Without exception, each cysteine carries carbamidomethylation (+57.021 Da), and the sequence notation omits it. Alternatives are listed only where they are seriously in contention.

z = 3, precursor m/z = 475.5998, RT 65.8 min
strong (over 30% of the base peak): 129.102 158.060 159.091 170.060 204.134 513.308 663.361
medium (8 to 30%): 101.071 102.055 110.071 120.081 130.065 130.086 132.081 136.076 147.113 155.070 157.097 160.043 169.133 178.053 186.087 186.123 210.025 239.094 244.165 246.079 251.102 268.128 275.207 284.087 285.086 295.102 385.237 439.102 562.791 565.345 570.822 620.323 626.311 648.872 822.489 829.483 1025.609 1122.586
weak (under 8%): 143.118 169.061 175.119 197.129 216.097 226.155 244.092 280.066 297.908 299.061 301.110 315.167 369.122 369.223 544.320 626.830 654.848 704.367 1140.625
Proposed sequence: VGQDPVLRQVEGK
Chance of being right: 99%
Theoretical neutral mass: 1423.7783 Da | Explained intensity: 40% | Cleavages seen: 7 of 12 | Observed mass: 1423.778 Da
Fragment annotation: a(2) (129.102), y(9)^2 (513.308), y(12)^2 (663.361), y(2) (204.134), y(1) (147.113), y(1)-17 (130.086), y(9) (1025.609), imm Q (101.071), y(10)^2 (570.822), b(2) (157.097), imm E (102.055), b(3)-17 (268.128), y(2)-18 (186.123), y(7) (829.483), y(12)-17^2 (654.848), y(10) (1140.625), y(3)-18 (315.167)

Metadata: Organisms in this study: Homo sapiens and Mus musculus. Digestion enzyme: trypsin. What were the spectra measured on? Q Exactive.